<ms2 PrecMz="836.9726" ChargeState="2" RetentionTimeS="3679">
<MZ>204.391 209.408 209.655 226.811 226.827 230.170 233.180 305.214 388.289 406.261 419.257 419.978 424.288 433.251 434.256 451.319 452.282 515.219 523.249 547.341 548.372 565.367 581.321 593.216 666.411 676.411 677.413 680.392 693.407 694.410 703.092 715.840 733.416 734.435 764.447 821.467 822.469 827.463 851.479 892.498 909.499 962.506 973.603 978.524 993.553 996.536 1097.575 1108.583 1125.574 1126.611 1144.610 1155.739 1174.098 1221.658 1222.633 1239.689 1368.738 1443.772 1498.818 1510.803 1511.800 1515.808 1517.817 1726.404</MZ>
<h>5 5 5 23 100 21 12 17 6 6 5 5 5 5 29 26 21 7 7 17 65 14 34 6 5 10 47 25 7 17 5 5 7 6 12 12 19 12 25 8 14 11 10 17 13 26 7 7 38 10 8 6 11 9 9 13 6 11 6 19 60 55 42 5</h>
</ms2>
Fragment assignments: 451.319 -> y1+, 548.372 -> y2+, 677.413 -> y3+, 734.435 -> y4+, 821.467 -> y5+, 892.498 -> y6+, 993.553 -> y7+, 1108.583 -> y8+, 1221.658 -> y9+, 452.282 -> b1+, 565.367 -> b2+, 680.392 -> b3+, 996.536 -> b7+, 1125.574 -> b8+, 1222.633 -> b9+, 978.524 -> b7-H2O+, 424.288 -> a1+, 1097.575 -> a8+, 305.214 -> cleaved tag
Candidates: {"[TMTpro]-FIDTASGEPK[TMTpro]": "99%"}
Modified residues: a TMTpro tag on the N-terminus and a TMTpro tag on K10 | Calculated mass: 1671.9329 Da | Precursor error: -1.3 ppm | Protein match: Biosynthetic arginine decarboxylase (speA, Q6MQU4) | Species: Bdellovibrio bacteriovorus | Precursor neutral mass: 1671.931 Da | Order not shown by the fragments: none

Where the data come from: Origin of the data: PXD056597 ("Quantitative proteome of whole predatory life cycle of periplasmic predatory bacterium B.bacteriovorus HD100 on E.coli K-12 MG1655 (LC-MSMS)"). Species sampled: Bdellovibrio bacteriovorus HD100. Recorded for this sample: strain: HD100 and K-12 MG1655; material: cell pellet; genotype: wild type; medium: Ca/HEPES buffer. Digested with trypsin. Mass spectrometer: Orbitrap Fusion Lumos.